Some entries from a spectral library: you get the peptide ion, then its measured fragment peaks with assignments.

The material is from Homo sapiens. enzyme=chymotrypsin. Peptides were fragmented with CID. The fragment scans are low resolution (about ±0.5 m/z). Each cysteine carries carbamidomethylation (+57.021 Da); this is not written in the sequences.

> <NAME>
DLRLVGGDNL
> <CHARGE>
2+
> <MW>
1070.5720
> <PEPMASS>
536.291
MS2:
956.6 1
955.4 3
942.5 11
941.5 32
940.5 11 <b9>
923.5 4 <b9-NH3>
844.5 4 <y8 M+1>
843.5 14 <y8>
842.4 3
841.4 1
827.5 5 <b8 M+1>
826.5 18 <b8>
713.4 1
712.4 3 <b7 M+1>
711.5 12 <b7>
688.3 3 <y7 M+1>
687.3 15 <y7>
665.3 2
655.4 4 <b6 M+1>
654.4 21 <b6>
599.2 1
598.3 22 <b5 M+1>
597.4 100 <b5>
575.2 3 <y6 M+1>
574.3 14 <y6>
527.9 82
527.3 41 <p-H2O++>
518.9 15
518.2 4
514.9 3
513.9 52
509.8 2
505.4 4
504.8 7
503.1 2
499.3 2 <b4 M+1>
498.3 14 <b4>
482.4 2
478.5 5
476.2 9 <y5 M+1>
475.2 70 <y5>
471.8 4
470.9 43 <b9++>
462.8 2
462.1 7
459.2 1
458.2 10
457.0 14
440.2 3
431.3 1
419.1 1 <y4 M+1>
418.2 10 <y4>
400.2 4 <y4-H2O>
386.2 1 <b3 M+1>
385.3 16 <b3>
371.2 3
361.2 5 <y3>
345.1 2
344.2 4 <y3-NH3>
286.2 1
246.1 8 <y2>
230.2 2
229.2 5
201.1 6 <a2>
$$$$
Confidence in the match: 0.99

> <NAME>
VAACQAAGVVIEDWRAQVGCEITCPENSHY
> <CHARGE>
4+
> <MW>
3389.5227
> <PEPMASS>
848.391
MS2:
1324.4 8
1323.4 8
1243.4 9 <b23++>
1234.1 8 <b23-H2O++>
1193.7 11
1192.9 26 <b22++>
1182.8 12
1176.2 8 <y19++>
1170.6 12 <b12 M+1>
1169.6 25 <b12>
1168.7 13
1138.1 8
1137.2 32
1136.3 44 <b21++>
1120.5 12 <y9>
1111.7 10 <y18++>
1071.8 13 <b20++>
1070.7 11
1009.4 13
1008.4 37 <y8 M+1>
1007.4 62 <y8>
998.3 7
991.6 11 <b19++>
964.1 29
963.2 83 <b18++>
928.3 9 <b10 M+1>
927.4 12 <b10>
914.6 17
913.8 53 <b17++>
907.3 34 <y7 M+1>
906.3 58 <y7>
883.0 8 <y15++>
877.0 10
839.9 10
830.3 18
829.5 49
828.3 16 <b9>
823.5 15
814.9 9
814.1 24 <b15++>
813.1 8
796.9 8
795.8 20
787.1 8
786.3 12
783.6 19
773.3 9
758.6 9
757.8 18
748.3 11
747.3 48 <y6 M+1>
746.3 100 <y6>
734.0 17 <y12++>
729.3 9 <b8>
721.8 8
661.5 8
643.4 8
642.3 11
543.2 9
528.3 19
527.3 29
504.3 10 <y8++>
453.8 7 <y7++>
373.9 9 <y6++>
$$$$
Confidence in the match: 0.99